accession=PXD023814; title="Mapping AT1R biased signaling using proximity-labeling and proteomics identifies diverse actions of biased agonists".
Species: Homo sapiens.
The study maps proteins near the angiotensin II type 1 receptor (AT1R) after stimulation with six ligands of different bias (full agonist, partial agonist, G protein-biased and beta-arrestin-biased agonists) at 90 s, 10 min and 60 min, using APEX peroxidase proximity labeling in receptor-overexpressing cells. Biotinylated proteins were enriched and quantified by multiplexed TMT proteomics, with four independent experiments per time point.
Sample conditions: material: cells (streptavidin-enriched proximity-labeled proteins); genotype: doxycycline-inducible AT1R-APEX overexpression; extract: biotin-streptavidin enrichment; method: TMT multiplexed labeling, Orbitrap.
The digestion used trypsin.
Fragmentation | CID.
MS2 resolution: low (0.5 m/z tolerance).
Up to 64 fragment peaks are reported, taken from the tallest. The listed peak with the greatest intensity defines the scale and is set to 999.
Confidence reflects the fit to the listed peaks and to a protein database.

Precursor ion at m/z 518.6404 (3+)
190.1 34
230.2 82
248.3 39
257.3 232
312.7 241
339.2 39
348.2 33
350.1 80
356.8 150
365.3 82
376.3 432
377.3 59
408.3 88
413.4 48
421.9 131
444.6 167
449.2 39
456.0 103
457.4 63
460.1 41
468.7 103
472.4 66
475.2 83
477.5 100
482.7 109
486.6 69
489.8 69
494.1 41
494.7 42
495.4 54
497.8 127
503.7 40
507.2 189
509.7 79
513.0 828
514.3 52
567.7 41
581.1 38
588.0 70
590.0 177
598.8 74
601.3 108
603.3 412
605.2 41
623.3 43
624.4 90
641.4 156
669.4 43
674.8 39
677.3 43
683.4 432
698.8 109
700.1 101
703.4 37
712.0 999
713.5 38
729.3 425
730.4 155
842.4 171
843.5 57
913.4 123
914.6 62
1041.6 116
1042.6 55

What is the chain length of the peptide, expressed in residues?
Peptide length = 9 residues.

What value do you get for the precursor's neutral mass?
1552.899 Da [(m/z − 1.00728) × 3].

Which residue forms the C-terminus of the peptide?
Lysine (K).

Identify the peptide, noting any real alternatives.
1) [+229.1629]-LEEQIAQHK[+229.1629] (confident)

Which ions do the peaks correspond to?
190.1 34 ?
230.2 82 ?
248.3 39 ?
257.3 232 y2++
312.7 241 ?
339.2 39 ?
348.2 33 ?
350.1 80 ?
356.8 150 y4++
365.3 82 b4++
376.3 432 y1
377.3 59 y1 isotope
408.3 88 ?
413.4 48 ?
421.9 131 b5++
444.6 167 ?
449.2 39 ?
456.0 103 ?
457.4 63 b6++
460.1 41 ?
468.7 103 ?
472.4 66 b2
475.2 83 ?
477.5 100 y6++
482.7 109 ?
486.6 69 ?
489.8 69 ?
494.1 41 ?
494.7 42 ?
495.4 54 ?
497.8 127 ?
503.7 40 ?
507.2 189 ?
509.7 79 ?
513.0 828 ?
514.3 52 ?
567.7 41 ?
581.1 38 ?
588.0 70 ?
590.0 177 b8++
598.8 74 ?
601.3 108 b3
603.3 412 ?
605.2 41 ?
623.3 43 y3-H2O
624.4 90 y3-NH3
641.4 156 y3
669.4 43 ?
674.8 39 ?
677.3 43 ?
683.4 432 ?
698.8 109 ?
700.1 101 ?
703.4 37 ?
712.0 999 ?
713.5 38 ?
729.3 425 b4
730.4 155 b4 isotope
842.4 171 b5
843.5 57 b5 isotope
913.4 123 b6
914.6 62 b6 isotope
1041.6 116 b7
1042.6 55 b7 isotope

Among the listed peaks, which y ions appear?
y1, y2, y3, y4 and y6.

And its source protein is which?
Dystonin (DST, Q03001), residues 5537 to 5545.

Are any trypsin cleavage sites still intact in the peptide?
No missed cleavages.